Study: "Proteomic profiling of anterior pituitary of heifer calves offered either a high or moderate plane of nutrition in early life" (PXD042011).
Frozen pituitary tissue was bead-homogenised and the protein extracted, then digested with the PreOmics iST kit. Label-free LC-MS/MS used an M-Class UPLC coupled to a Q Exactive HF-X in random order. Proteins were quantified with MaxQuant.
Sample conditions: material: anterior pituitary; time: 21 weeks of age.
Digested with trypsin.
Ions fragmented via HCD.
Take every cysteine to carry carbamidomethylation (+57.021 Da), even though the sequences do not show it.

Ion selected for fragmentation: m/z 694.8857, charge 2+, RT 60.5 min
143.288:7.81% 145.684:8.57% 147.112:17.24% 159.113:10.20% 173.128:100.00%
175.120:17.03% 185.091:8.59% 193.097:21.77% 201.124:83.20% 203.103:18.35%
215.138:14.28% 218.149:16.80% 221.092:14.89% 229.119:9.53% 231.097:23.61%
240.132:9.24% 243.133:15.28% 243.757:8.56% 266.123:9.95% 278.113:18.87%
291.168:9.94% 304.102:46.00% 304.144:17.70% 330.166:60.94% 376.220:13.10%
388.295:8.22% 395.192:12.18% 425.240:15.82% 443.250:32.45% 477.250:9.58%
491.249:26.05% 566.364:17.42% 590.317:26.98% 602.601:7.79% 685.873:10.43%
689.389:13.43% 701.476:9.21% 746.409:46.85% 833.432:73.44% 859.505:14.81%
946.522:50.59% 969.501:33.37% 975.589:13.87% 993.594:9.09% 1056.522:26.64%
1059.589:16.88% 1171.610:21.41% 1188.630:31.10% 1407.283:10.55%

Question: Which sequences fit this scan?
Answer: TVELLSGVVDQTK [firm]

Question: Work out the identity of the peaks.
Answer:
147.112: y1
173.128: a2
201.124: b2
215.138: EL-28 internal
229.119: VE internal
243.133: EL internal
330.166: b3
376.220: y3
425.240: b4-18
443.250: b4
491.249: y4
590.317: y5
685.873: parent-18^2
689.389: y6
746.409: y7
833.432: y8
946.522: y9
1059.589: y10
1171.610: y11-17
1188.630: y11

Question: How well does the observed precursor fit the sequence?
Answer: Error +0.7 ppm vs. calculated m/z 694.8852.